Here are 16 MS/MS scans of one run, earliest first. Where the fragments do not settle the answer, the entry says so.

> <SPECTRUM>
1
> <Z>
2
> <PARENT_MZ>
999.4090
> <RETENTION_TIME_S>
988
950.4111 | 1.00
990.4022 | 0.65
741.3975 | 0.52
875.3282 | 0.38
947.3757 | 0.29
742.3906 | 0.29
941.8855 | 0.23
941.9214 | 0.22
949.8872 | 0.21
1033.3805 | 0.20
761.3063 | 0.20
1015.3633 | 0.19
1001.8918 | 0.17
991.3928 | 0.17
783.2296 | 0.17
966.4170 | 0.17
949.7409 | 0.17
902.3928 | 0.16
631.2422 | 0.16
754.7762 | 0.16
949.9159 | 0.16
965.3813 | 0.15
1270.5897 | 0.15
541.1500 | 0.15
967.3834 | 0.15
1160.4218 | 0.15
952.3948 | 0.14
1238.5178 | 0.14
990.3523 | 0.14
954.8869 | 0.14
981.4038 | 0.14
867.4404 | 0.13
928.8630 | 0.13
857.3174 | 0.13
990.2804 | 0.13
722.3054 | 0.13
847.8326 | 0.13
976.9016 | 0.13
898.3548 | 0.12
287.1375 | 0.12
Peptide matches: {"DKEEEEDGTGS(ph)PQLNNR": "75%"}
Explained peaks:
y6	741.3975
y11	1238.5178
y16++	941.8855
b7	875.3282
b9	1033.3805
y8-H3PO4	867.4404
b7-H2O	857.3174
precursor-H3PO4++	950.4111
precursor-H2O++	990.4022

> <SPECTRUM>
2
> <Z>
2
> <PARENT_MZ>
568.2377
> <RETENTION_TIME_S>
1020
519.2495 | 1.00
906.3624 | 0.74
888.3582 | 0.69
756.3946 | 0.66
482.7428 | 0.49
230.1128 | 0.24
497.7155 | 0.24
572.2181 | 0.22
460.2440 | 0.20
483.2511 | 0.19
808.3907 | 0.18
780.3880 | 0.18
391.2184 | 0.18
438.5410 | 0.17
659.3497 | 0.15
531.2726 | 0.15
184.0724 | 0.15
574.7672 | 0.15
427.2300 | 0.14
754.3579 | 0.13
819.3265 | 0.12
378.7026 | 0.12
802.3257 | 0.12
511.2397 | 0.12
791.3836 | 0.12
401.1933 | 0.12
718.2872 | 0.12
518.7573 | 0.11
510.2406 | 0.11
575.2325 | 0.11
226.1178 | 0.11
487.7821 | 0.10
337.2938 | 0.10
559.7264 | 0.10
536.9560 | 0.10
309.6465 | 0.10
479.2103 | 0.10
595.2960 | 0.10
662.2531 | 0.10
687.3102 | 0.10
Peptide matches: {"AHS(ph)LTTAGSPN": "15%", "AHSLT(ph)TAGSPN": "5%"}
Same sequence; the site is what is uncertain.
Explained peaks for the leading candidate:
y2	230.1128
b8	819.3265
b9	906.3624
b5-H2O	572.2181
b9-H3PO4	808.3907
b9-H2O	888.3582
precursor-H3PO4++	519.2495
precursor-NH3++	559.7264

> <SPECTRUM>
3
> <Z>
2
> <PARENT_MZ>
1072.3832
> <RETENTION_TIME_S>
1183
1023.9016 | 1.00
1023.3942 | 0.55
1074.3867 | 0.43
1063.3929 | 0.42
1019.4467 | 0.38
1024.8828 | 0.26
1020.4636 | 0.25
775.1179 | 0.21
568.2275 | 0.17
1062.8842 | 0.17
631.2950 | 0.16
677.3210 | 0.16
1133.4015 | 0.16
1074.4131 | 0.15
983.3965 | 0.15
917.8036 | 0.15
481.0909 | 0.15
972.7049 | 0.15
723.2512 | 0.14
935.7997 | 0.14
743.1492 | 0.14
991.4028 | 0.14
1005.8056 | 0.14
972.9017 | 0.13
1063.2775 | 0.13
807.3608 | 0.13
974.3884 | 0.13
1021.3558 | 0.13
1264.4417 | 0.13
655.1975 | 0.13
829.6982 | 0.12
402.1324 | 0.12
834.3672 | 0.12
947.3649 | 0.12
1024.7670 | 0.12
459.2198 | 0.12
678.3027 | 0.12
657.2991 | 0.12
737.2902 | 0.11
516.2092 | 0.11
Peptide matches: {"PAEDGS(ph)DEEDPDSM(ox)EAPTR": "60%"}
Explained peaks:
y7	807.3608
y9	1019.4467
precursor-H3PO4++	1023.3942
precursor-H2O++	1063.3929
precursor-H3PO4++ 13C	1023.9016

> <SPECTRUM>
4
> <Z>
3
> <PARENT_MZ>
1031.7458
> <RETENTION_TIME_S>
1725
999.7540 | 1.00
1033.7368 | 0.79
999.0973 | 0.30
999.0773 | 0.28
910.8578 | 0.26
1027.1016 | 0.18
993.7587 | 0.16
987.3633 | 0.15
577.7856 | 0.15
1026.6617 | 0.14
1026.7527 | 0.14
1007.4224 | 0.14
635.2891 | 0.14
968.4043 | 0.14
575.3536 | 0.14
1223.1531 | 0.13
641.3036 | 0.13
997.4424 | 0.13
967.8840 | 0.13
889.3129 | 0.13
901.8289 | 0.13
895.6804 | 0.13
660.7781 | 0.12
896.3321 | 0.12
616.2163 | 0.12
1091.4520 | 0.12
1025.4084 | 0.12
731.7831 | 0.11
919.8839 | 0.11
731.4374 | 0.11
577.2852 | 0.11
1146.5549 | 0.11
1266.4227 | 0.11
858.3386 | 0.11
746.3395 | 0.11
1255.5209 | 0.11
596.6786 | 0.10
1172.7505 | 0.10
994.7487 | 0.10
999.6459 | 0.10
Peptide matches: {"GQTPNHNQQDGDSGS(ph)LGS(ph)PSAS(ph)RESLVK": "10%", "GQTPNHNQQDGDS(ph)GSLGS(ph)PSAS(ph)RESLVK": "10%", "GQTPNHNQQDGDSGS(ph)LGS(ph)PS(ph)ASRESLVK": "5%", "GQTPNHNQQDGDS(ph)GSLGS(ph)PS(ph)ASRESLVK": "5%"}
Same sequence; the site is what is uncertain.
Explained peaks for the leading candidate:
y6	731.4374
y10++	577.2852
y11++	660.7781
b6	635.2891
precursor-H3PO4+++	999.0973
y10++ 13C	577.7856

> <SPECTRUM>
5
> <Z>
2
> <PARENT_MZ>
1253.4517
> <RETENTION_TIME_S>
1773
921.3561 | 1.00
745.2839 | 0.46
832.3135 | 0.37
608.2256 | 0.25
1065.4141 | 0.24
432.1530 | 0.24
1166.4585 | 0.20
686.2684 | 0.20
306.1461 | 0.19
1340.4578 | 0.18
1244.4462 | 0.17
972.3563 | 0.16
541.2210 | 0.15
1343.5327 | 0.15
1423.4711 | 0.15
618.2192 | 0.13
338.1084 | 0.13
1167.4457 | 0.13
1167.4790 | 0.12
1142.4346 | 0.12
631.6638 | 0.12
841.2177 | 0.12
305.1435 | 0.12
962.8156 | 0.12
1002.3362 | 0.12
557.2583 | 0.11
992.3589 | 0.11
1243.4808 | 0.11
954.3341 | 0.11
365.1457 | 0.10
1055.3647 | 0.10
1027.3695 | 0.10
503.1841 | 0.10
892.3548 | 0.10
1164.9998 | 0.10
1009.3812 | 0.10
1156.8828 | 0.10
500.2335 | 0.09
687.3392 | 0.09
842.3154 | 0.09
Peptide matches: {"LQEEGGGS(ph)DEEETGSPSEDGMQSA": "85%"}
Bond coverage: 7 of 23
Species: Homo sapiens
Order not shown by the fragments: L1-E4, G6-E12, G14-S15, P16-E18, D19-M21, Q22-A24
Explained peaks:
y3	305.1435
y6	608.2256
y9	921.3561
y11	1065.4141
y12	1166.4585
b4	500.2335
b5	557.2583
b12	1340.4578
b13-H3PO4	1343.5327
b13-H2O	1423.4711
precursor-H2O++	1244.4462
DGMQ internal	432.1530

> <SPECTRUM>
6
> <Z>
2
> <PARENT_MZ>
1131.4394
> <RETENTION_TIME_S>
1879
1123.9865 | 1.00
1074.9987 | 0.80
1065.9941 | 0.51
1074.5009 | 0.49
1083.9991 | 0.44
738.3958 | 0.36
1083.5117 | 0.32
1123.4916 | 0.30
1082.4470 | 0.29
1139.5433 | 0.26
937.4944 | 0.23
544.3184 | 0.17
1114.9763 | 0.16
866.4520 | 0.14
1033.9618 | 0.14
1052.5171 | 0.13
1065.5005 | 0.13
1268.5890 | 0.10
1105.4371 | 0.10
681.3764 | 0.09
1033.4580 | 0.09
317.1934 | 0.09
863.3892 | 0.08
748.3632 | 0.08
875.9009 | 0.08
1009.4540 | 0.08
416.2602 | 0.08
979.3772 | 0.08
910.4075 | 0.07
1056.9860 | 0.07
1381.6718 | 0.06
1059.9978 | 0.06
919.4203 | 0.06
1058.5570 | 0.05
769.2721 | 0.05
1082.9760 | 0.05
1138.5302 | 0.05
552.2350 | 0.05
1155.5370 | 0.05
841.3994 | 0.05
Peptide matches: {"WS(ph)PWSWC(cam)DRSC(cam)GGGQSLR": "30%", "EDGHLWC(cam)ATT(ph)QDYGKDER isolated at M+1": "10%", "EDGHLWC(cam)AT(ph)TQDYGKDER isolated at M+1": "5%"}
Explained peaks for the leading candidate:
precursor-H3PO4++	1082.4470

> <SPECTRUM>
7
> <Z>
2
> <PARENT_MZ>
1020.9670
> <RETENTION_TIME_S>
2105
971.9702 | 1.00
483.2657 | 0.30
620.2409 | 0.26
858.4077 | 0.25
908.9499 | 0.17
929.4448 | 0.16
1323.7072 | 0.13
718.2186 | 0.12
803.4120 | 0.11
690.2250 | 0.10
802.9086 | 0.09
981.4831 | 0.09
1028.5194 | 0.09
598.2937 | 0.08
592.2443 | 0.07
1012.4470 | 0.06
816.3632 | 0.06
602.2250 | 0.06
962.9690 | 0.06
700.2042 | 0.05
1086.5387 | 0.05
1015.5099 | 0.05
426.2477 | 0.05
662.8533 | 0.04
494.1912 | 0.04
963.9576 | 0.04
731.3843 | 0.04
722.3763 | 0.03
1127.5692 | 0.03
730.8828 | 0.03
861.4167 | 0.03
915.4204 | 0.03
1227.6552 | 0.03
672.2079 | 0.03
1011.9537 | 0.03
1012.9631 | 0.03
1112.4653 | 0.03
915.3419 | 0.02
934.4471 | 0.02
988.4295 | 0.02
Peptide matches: {"GSPDGS(ph)HPVVVAPYN(deam)GGPPR": "90%"}
Bond coverage: 9 of 19
Species: Homo sapiens
Order not shown by the fragments: G1-S6, P8-V9, P13-Y14, G17-R20
Explained peaks:
y4	426.2477
y5	483.2657
y6	598.2937
y8	858.4077
y9	929.4448
y10	1028.5194
y11	1127.5692
y13	1323.7072
y14++	730.8828
b7	718.2186
b11	1112.4653
y14-NH3++	722.3763
b7-H3PO4	620.2409
b7-H2O	700.2042
b9-H3PO4	816.3632
b10-H3PO4	915.4204
a7	690.2250
precursor-H3PO4++	971.9702
precursor-H2O++	1011.9537
precursor-NH3++	1012.4470
y14++ 13C	731.3843

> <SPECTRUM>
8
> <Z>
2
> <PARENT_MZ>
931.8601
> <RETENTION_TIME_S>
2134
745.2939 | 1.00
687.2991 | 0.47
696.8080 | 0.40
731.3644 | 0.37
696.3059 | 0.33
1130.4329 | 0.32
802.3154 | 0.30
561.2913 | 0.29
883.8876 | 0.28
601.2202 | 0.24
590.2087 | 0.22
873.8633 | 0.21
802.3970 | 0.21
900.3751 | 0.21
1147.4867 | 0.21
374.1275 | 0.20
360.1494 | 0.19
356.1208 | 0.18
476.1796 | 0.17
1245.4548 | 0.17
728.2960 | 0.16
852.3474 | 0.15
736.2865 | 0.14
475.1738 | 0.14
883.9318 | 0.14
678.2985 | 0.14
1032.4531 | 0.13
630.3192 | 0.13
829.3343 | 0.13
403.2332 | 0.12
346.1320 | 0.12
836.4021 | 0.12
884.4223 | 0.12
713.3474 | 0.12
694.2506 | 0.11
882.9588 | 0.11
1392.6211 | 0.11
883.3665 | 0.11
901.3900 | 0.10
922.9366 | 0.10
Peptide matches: {"GDSNPFDDDATS(ph)GTEVR": "85%", "GDSNPFDDDATSGT(ph)EVR": "15%"}
Same sequence; the site is what is uncertain.
Bond coverage: 9 of 16
Species: Homo sapiens
Order not shown by the fragments: G1-S3, P5-F6, G13-T14, E15-R17
Explained peaks for the leading candidate:
y3	403.2332
y5	561.2913
y6	728.2960
y7	829.3343
y8	900.3751
y10	1130.4329
y11	1245.4548
y13++	745.2939
y14++	802.3154
b4	374.1275
y6-H3PO4	630.3192
y7-H3PO4	731.3644
y8-H3PO4	802.3970
y8-NH3	883.3665
y10-H3PO4	1032.4531
y11-H3PO4	1147.4867
y13-H3PO4++	696.3059
y13-H2O++	736.2865
b4-H2O	356.1208
b6-NH3	601.2202
a4	346.1320
PFDDD internal	590.2087
y13-H3PO4++ 13C	696.8080

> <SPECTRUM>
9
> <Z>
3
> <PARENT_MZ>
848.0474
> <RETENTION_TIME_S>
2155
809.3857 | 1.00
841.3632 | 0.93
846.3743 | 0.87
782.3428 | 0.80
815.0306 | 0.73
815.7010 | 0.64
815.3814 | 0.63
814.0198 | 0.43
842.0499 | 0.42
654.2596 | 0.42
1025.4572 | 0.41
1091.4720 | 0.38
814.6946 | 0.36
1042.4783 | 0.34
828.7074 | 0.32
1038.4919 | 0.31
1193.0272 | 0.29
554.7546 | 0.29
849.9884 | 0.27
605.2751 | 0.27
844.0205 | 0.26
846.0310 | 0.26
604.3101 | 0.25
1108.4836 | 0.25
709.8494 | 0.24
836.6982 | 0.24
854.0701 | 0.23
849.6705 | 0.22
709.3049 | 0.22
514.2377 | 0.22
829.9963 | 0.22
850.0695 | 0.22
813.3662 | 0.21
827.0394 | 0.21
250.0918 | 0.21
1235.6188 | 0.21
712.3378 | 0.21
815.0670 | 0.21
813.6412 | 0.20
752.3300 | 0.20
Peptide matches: {"VPHLEEVM(ox)SPVTT(ph)PTDEDVGHR isolated at M+1": "60%"}
Explained peaks:
y6	712.3378
y9	1025.4572
y11++	654.2596
y13++	752.3300
y20+++	782.3428
y21+++	814.6946
b9	1038.4919
y10-H3PO4	1108.4836
y10-H3PO4++	554.7546
y11-H3PO4++	605.2751
b13-H3PO4++	709.8494
precursor-H3PO4+++	815.0670
precursor-NH3+++	842.0499
y21+++ 13C	815.0306

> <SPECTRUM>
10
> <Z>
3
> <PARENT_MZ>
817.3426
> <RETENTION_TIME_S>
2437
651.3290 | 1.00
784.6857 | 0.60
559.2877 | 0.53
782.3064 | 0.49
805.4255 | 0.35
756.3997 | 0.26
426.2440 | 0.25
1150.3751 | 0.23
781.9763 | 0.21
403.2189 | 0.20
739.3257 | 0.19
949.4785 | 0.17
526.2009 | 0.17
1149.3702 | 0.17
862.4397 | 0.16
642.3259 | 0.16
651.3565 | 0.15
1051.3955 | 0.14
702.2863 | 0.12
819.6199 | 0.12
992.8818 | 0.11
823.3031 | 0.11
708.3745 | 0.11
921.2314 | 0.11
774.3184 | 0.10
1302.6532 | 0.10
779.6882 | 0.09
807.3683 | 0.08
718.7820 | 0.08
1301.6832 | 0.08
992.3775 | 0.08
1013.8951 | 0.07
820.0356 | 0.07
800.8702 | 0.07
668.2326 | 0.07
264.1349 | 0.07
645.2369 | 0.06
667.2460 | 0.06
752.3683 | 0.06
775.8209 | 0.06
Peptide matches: {"SRS(ph)PS(ph)PS(ph)PLPSPASGPGPGAPGPR": "45%", "S(ph)RS(ph)PS(ph)PSPLPSPASGPGPGAPGPR": "25%", "S(ph)RSPS(ph)PS(ph)PLPSPASGPGPGAPGPR": "10%", "S(ph)RS(ph)PSPS(ph)PLPSPASGPGPGAPGPR": "10%"}
Same sequence; the site is what is uncertain.
Species: Homo sapiens
Explained peaks for the leading candidate:
y4	426.2440
y7	651.3565
y8	708.3745
y9	805.4255
y9++	403.2189
y10	862.4397
y11	949.4785
y13++	559.2877
y15++	651.3290
y17++	756.3997
b9	1149.3702
b15++	823.3031
y15-H2O++	642.3259
b7-H2O	921.2314
b9-H3PO4	1051.3955
b9-H3PO4++	526.2009
b13-H3PO4++	702.2863
b15-H3PO4++	774.3184
precursor-H3PO4+++	784.6857
b9 13C	1150.3751

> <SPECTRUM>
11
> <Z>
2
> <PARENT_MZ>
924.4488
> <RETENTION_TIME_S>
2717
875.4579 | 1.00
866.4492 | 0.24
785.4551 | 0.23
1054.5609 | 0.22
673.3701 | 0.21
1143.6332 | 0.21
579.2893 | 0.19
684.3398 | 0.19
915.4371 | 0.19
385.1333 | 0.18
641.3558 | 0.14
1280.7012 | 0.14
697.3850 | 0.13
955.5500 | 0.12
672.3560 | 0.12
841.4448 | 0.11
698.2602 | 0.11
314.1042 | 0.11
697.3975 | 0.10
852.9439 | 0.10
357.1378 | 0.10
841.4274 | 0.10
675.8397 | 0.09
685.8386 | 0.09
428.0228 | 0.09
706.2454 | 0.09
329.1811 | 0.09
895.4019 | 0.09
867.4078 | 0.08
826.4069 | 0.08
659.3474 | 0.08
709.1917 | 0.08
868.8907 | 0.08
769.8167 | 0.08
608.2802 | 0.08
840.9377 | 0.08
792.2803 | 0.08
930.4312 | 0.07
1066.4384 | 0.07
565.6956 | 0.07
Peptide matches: {"S(ph)ASELHTSGILGPETLR": "80%", "SAS(ph)ELHTSGILGPETLR": "10%"}
Same sequence; the site is what is uncertain.
Species: Homo sapiens
Explained peaks for the leading candidate:
y6	672.3560
y7	785.4551
y9	955.5500
y11	1143.6332
y12	1280.7012
y13++	697.3975
y16++	840.9377
b4-H3PO4	357.1378
b12-H2O++	608.2802
precursor-H3PO4++	875.4579
precursor-H2O++	915.4371
y16++ 13C	841.4448

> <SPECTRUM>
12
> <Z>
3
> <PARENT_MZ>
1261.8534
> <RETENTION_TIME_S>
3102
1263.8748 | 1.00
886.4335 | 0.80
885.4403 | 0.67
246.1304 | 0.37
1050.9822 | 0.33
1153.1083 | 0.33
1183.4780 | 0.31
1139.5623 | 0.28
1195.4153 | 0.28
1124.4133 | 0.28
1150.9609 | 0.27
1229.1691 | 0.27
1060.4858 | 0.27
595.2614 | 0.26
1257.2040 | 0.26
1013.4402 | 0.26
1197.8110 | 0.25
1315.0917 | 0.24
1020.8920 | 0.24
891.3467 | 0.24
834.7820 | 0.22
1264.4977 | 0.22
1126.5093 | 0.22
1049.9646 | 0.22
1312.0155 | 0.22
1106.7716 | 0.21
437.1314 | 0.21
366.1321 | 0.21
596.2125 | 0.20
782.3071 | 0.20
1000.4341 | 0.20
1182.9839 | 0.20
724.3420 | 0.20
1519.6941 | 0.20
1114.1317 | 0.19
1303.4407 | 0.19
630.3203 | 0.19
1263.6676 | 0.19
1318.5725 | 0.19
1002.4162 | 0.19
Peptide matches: no peptide assigned

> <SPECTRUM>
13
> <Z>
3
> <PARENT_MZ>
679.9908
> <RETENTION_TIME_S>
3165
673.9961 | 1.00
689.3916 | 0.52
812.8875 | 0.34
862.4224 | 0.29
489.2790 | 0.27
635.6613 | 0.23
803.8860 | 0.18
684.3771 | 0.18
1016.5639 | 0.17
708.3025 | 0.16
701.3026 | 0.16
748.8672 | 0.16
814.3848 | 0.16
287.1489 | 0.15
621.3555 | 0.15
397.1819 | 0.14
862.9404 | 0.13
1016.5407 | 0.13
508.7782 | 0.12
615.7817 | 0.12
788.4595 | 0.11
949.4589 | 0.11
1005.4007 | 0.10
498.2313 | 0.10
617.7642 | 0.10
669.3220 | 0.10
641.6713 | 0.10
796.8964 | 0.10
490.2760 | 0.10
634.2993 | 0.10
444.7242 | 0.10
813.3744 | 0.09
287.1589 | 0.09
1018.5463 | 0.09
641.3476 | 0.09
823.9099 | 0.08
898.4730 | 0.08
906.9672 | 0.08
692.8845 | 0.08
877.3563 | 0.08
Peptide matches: {"QWVESS(ph)PKPMVSLLGSGR": "70%", "QWVES(ph)SPKPMVSLLGSGR": "20%"}
Same sequence; the site is what is uncertain.
Species: Homo sapiens
Explained peaks for the leading candidate:
y5	489.2790
y7	689.3916
y8	788.4595
y10	1016.5639
y10++	508.7782
y12++	621.3555
y15++	812.8875
y16++	862.4224
y15-H2O++	803.8860
b3-NH3	397.1819
b8-NH3	1005.4007
a2	287.1489
precursor-H2O+++	673.9961

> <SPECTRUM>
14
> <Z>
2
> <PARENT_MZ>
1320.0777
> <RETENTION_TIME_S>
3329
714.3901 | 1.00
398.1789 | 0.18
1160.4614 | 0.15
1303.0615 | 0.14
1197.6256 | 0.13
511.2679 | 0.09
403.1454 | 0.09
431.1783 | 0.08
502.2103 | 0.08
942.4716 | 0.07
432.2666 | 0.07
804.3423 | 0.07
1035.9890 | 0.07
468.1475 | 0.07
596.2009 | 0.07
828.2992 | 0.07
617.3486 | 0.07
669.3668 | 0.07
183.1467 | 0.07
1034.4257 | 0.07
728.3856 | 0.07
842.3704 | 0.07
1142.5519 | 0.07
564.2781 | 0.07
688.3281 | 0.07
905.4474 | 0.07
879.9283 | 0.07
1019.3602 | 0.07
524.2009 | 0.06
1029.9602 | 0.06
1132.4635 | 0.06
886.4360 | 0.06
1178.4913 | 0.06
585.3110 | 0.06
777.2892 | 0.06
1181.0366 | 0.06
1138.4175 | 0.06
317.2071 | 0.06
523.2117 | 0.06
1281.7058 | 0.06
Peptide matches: {"AVSEDVSNGSSGSPS(ph)PGDTLPWNLGK isolated at M+1": "20%", "AVSEDVSN(deam)GS(ph)SGSPSPGDTLPWNLGK": "20%", "AVSEDVSNGSSGS(ph)PSPGDTLPWNLGK isolated at M+1": "10%"}
Explained peaks for the leading candidate:
y5	617.3486
y6	714.3901
y11	1197.6256
b5	502.2103
b7	688.3281
b13-NH3	1160.4614
PWN internal	398.1789
VSED internal	431.1783
LPWN internal	511.2679

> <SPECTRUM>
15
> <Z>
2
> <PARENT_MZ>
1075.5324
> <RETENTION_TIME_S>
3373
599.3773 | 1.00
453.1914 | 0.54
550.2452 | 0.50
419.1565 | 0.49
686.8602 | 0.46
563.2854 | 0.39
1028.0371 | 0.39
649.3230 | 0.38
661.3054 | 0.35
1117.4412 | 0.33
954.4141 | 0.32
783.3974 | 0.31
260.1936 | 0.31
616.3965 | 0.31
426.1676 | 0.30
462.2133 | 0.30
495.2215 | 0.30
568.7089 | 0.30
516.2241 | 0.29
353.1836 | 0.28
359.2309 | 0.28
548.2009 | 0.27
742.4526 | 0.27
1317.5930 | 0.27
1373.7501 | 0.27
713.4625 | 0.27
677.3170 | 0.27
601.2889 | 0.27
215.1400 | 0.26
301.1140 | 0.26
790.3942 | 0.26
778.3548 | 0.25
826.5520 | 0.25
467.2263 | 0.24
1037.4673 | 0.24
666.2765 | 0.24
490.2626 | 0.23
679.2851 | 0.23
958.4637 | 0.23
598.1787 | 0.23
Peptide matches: {"LTEGDYVPDS(ph)PALLPIELK": "60%"}
Explained peaks:
y2	260.1936
y5	599.3773
y12++	686.8602
b2	215.1400
b5	516.2241
b6	679.2851
b7	778.3548

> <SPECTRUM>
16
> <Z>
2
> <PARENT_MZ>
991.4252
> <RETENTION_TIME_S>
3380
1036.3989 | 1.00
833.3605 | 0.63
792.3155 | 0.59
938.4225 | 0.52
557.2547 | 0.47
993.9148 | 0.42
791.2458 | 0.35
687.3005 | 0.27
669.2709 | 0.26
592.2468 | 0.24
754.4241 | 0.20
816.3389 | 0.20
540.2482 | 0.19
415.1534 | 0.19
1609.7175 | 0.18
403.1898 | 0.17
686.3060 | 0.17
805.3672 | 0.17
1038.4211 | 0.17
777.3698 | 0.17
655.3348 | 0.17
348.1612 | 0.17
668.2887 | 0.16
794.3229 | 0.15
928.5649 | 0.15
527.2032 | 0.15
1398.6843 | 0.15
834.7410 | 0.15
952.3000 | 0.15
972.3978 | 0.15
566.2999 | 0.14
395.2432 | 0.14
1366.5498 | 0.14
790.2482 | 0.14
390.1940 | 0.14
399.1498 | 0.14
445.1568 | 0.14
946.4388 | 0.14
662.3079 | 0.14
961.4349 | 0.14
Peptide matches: {"ELENAEFIPM(ox)PDS(ph)PSPL": "55%", "ELENAEFIPM(ox)PDSPS(ph)PL": "30%"}
Same sequence; the site is what is uncertain.
Species: Homo sapiens
Explained peaks for the leading candidate:
y7	792.3155
y9	1036.3989
b5	557.2547
b6	686.3060
b7	833.3605
b8	946.4388
y9-H3PO4	938.4225
y9-CH4SO	972.3978
b6-H2O	668.2887
b6-NH3	669.2709
b7-NH3	816.3389
a7	805.3672

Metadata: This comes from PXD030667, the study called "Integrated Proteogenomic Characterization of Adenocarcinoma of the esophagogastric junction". Sampled organism(s): Homo sapiens. enzyme=trypsin. Measured on autoflex.